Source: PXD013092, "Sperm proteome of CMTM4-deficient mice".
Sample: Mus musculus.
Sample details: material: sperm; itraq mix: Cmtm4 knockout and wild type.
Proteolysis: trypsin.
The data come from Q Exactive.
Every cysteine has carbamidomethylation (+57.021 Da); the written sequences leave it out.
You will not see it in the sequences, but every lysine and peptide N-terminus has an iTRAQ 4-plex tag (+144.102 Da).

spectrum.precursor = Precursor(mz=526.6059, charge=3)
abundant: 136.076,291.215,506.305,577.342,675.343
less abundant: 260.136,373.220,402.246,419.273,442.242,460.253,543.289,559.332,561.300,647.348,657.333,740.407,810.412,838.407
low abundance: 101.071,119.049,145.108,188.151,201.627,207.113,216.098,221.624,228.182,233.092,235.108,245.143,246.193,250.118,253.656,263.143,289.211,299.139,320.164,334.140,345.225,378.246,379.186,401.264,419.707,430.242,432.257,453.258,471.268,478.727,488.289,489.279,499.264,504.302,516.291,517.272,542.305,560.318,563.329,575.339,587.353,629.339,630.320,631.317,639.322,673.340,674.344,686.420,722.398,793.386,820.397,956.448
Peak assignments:
y1	291.215
y2	419.273
y3	506.305
y3^2	253.656
y4	577.342
y5	740.407
b1	260.136
b2	373.220
b3	460.253
b4	561.300
b5	675.343
b6	838.407
y2-H2O	401.264
y2-NH3	402.246
y2-NH3^2	201.627
y3-NH3	489.279
y3-NH3^2	245.143
y4-H2O	559.332
y4-NH3	560.318
y5-H2O	722.398
b3-H2O	442.242
b4-H2O	543.289
b5-H2O	657.333
b6-H2O	820.397
a2	345.225
a3	432.257
a5	647.348
a6	810.412
int(YA-CO)	207.113
int(TN)	216.098
int(YA)	235.108
Q immonium	101.071
Y immonium	136.076
tag ion	145.108
Possible peptides:
1) DISTNYYASQK	99%
Modified residues: only the fixed ones
Mass error: -1.1 ppm
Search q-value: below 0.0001
Protein's organism: Mus musculus